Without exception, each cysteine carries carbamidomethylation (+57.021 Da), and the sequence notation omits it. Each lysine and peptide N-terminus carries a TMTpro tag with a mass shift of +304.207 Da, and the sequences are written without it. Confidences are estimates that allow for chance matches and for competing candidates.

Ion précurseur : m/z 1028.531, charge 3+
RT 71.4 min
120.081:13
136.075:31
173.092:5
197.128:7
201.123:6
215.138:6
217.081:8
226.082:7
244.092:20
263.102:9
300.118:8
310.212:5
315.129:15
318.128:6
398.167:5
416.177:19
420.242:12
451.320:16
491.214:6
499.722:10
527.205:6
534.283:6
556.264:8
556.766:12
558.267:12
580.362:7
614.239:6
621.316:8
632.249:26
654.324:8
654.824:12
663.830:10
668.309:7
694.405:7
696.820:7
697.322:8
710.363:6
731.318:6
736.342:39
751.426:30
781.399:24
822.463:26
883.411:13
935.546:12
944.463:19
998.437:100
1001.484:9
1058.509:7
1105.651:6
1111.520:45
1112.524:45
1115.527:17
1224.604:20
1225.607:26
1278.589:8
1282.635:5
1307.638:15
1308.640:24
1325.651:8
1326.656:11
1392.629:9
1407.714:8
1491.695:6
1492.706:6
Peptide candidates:
* SSSSGAYGGGYGGVLTASDGLLAGNEK (0.99)
Modifications: only the fixed ones | Elemental formula: C120[13C]14H213N31[15N]4O47 | Calculated monoisotopic mass: 3082.5704 Da | Explained intensity: 27% | Species: Homo sapiens
Peak annotations: Y immonium 136.08, y1 451.32, y2 580.36, y3 694.41, b5 710.36, y4 751.43, b6 781.40, y5 822.46, y6 935.55, b7 944.46, b8 1001.48, b9 1058.51, y8 1105.65, b10 1115.53, b11 1278.59, b13 1392.63, b14 1491.70, b14 M+1 1492.71

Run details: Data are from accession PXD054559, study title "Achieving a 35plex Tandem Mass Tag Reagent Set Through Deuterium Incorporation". This sample is of Homo sapiens origin. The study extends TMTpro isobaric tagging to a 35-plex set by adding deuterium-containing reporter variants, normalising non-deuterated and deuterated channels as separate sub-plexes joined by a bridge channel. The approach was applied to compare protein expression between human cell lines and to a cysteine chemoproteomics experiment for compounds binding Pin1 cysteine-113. Experimental condition: material: cells. Proteins were cut into peptides with trypsin. Fragmentation by HCD.